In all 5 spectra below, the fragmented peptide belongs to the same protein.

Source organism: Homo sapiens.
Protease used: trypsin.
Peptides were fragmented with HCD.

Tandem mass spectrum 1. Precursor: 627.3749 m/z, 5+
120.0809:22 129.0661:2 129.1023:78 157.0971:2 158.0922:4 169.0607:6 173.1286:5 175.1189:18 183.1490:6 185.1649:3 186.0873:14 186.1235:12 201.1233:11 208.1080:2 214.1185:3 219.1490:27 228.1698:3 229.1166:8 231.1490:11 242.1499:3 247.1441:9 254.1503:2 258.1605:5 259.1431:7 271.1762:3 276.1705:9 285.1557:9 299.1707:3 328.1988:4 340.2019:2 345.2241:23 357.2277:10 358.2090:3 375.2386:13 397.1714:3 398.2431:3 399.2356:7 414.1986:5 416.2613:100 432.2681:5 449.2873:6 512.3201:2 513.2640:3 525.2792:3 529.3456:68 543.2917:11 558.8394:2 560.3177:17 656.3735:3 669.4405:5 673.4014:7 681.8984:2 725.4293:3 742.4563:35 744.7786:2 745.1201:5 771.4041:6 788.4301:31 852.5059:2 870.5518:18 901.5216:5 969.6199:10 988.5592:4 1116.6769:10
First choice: KFVGQLDISIARLKTSMKFVKNVIAGIR - very high, 99%
Marked peaks: {"120.0809": "F immonium", "129.0661": "internal AG", "129.1023": "internal VG-CO", "157.0971": "internal VG", "158.0922": "y1-NH3", "173.1286": "internal IS-CO", "175.1189": "y1", "186.0873": "internal GQ", "186.1235": "internal NV-CO", "201.1233": "internal IS", "214.1185": "internal NV", "219.1490": "internal FV-CO", "228.1698": "internal VK", "229.1166": "internal LD", "242.1499": "internal QL", "247.1441": "internal FV", "258.1605": "b2-H2O", "259.1431": "b2-NH3", "271.1762": "y2-NH3", "276.1705": "b2", "285.1557": "internal VGQ", "299.1707": "internal GQL", "328.1988": "y3-NH3", "345.2241": "y3", "357.2277": "b3-H2O", "358.2090": "b3-NH3", "375.2386": "b3", "399.2356": "y4-NH3", "414.1986": "internal GQLD", "416.2613": "y4", "512.3201": "y5-NH3", "529.3456": "y5", "543.2917": "b5-NH3", "560.3177": "b5", "656.3735": "b6-NH3", "673.4014": "b6", "725.4293": "y7-NH3", "742.4563": "y7", "744.7786": "y20 3+", "771.4041": "b7-NH3", "788.4301": "b7", "870.5518": "y8", "901.5216": "b8", "969.6199": "y9"}

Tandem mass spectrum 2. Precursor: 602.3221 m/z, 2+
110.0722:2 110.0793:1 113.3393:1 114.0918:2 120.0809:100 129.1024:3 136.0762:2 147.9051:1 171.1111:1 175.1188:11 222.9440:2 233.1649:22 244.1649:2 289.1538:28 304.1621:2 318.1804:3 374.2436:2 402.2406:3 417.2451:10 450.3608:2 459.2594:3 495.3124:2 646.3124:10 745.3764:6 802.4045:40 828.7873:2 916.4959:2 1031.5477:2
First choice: [+42.0106]-VFIGVNDLER - very high, 99%
Marked peaks: {"114.0918": "a1", "120.0809": "F immonium", "171.1111": "internal IG", "175.1188": "y1", "289.1538": "b2", "304.1621": "y2", "318.1804": "internal FIG", "374.2436": "a3", "402.2406": "b3", "417.2451": "y3", "459.2594": "b4", "646.3124": "y5", "745.3764": "y6", "802.4045": "y7"}

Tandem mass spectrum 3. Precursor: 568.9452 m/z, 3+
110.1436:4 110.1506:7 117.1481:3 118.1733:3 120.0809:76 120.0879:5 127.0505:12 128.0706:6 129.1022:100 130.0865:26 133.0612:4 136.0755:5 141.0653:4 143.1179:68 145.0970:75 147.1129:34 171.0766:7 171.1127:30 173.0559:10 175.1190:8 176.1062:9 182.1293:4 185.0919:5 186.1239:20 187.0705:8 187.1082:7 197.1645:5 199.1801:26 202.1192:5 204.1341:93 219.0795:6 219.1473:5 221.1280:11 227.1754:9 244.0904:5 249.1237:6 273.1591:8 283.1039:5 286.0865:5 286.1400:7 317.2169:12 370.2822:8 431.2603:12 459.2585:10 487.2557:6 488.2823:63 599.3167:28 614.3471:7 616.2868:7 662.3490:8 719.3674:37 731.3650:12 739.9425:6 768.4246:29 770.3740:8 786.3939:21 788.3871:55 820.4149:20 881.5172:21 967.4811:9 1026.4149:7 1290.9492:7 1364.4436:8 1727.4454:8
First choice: GIKGELGDM[+15.9949]GDQGNIGK - very high, 99%
Marked peaks: {"129.1022": "y1-H2O", "130.0865": "y1-NH3", "143.1179": "a2", "147.1129": "y1", "171.1127": "b2", "186.1239": "y2-H2O", "187.1082": "y2-NH3", "204.1341": "y2", "286.1400": "internal LGD", "317.2169": "y3", "431.2603": "y4", "488.2823": "y5", "599.3167": "y6-NH3", "731.3650": "y7", "770.3740": "y8-H2O", "788.3871": "y8"}

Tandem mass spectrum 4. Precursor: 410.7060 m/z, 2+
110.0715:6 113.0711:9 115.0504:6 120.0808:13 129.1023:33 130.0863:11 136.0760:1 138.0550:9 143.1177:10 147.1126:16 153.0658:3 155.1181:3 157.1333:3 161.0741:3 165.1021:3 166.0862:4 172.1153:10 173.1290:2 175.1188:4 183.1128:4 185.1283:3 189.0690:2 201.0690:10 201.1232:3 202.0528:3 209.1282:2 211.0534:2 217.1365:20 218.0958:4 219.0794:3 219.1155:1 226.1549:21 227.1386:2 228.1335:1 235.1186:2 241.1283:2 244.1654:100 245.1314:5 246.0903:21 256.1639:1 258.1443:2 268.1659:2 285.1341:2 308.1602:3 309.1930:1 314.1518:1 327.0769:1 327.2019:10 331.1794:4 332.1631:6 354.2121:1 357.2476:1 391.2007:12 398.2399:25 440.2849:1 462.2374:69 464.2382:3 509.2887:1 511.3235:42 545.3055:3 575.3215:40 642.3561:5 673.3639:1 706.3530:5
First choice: GGMLAM[+15.9949]PK - very high, 99%
Marked peaks: {"115.0504": "b2", "129.1023": "y1-H2O", "130.0863": "y1-NH3", "147.1126": "y1", "157.1333": "internal LA-CO", "161.0741": "internal GM-CO", "185.1283": "internal LA", "189.0690": "internal GM", "217.1365": "internal ML-CO", "218.0958": "a3", "219.0794": "internal AM[+15.9949]", "226.1549": "y2-H2O", "227.1386": "y2-NH3", "244.1654": "y2", "245.1314": "internal ML", "246.0903": "b3", "327.2019": "y3-CH4SO", "332.1631": "internal LAM[+15.9949]", "391.2007": "y3", "398.2399": "y4-CH4SO", "462.2374": "y4", "511.3235": "y5-CH4SO", "575.3215": "y5"}

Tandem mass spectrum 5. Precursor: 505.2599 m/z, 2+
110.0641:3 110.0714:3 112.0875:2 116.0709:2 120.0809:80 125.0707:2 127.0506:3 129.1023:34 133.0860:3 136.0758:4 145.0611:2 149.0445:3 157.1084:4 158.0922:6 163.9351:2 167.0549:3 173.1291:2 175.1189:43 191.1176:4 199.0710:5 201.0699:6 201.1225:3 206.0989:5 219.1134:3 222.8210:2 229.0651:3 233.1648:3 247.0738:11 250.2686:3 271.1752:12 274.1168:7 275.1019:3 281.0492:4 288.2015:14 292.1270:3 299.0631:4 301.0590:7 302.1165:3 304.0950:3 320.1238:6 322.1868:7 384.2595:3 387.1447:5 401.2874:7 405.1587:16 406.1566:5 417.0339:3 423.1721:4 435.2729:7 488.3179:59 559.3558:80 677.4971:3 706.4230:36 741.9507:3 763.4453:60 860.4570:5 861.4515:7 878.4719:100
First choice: MN[+0.9840]GFASLLR - very high, 99%
Marked peaks: {"112.0875": "R-NH3 immonium", "120.0809": "F immonium", "157.1084": "y1-H2O", "158.0922": "y1-NH3", "173.1291": "internal SL-CO", "175.1189": "y1", "191.1176": "internal FA-CO", "201.1225": "internal SL", "219.1134": "internal FA", "229.0651": "b2-H2O", "247.0738": "b2", "271.1752": "y2-NH3", "288.2015": "y2", "304.0950": "b3", "320.1238": "internal N[+0.9840]GF", "384.2595": "y3-NH3", "401.2874": "y3", "488.3179": "y4", "559.3558": "y5", "706.4230": "y6", "763.4453": "y7", "860.4570": "y8-H2O", "861.4515": "y8-NH3", "878.4719": "y8"}

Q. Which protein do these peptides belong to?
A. Collectin-10 (COLEC10, Q9Y6Z7).

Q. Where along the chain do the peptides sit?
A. MNGFASLLR (1-9), GIKGELGDMGDQGNIGK (74-90), KFVGQLDISIARLKTSMKFVKNVIAGIR (126-153), GGMLAMPK (180-187), VFIGVNDLER (207-216).

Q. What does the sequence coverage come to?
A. They cover 26% of the protein, 72 of its 277 residues.